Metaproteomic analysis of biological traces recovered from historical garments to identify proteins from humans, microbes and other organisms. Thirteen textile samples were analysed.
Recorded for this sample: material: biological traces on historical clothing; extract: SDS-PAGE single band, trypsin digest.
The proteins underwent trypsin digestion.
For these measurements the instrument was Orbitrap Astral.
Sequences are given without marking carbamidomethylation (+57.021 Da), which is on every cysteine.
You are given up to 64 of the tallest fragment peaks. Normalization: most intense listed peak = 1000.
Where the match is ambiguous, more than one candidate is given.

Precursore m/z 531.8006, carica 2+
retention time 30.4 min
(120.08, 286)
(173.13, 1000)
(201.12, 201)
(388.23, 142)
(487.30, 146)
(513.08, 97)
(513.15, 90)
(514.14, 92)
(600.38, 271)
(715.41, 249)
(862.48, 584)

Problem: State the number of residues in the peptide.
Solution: 9 amino acid residues.

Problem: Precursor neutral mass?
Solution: From (m/z − 1.00728) × 2 we get 1061.587 Da.

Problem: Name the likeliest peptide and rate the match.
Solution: SIFDLVVNR, probability 99%

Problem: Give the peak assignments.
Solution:
immonium F: 120.08
a2: 173.13
b2: 201.12
y3: 388.23
y4: 487.30
y5: 600.38
y6: 715.41
y7: 862.48

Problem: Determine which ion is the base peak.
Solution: The m/z 173.13 peak is a2, meaning the first 2 residues (SI), charge 1+, minus CO.

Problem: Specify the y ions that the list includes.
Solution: y3, y4, y5, y6 and y7.

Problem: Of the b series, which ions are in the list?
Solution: b2.